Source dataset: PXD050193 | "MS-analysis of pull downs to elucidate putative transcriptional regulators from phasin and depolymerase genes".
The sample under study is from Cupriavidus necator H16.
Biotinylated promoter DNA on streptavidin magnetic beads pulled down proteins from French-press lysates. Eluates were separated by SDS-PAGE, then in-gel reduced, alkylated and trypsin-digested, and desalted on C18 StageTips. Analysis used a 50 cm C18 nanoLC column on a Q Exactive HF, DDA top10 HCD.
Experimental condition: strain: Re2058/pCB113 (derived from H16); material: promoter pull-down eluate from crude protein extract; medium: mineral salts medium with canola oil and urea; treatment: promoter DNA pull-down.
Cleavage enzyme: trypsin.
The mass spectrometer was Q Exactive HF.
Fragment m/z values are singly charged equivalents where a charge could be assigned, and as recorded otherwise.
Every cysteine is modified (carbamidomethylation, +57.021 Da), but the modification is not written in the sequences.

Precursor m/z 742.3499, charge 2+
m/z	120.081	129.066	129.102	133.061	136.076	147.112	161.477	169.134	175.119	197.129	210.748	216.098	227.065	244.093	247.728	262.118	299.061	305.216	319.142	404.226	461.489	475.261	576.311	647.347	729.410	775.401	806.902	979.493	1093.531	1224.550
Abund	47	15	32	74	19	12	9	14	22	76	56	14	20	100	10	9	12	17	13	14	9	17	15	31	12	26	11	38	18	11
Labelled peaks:
- 244.093: b2
- 120.081: imm(F)
- 979.493: y9
- 647.347: y6
- 775.401: y7
- 175.119: y1
- 227.065: b2-NH3
- 1093.531: y10
- 475.261: y4
- 576.311: y5
- 404.226: y3
- 216.098: a2
- 319.142: internal FNG
- 262.118: internal FN
Putative peptide: DQFNGFQATATQR 99%
Modifications: none | Intensity explained: 50% | Bond coverage: 9 of 12 | Order not fixed by the main ion series: D1-Q2, G5-F6, T11-Q12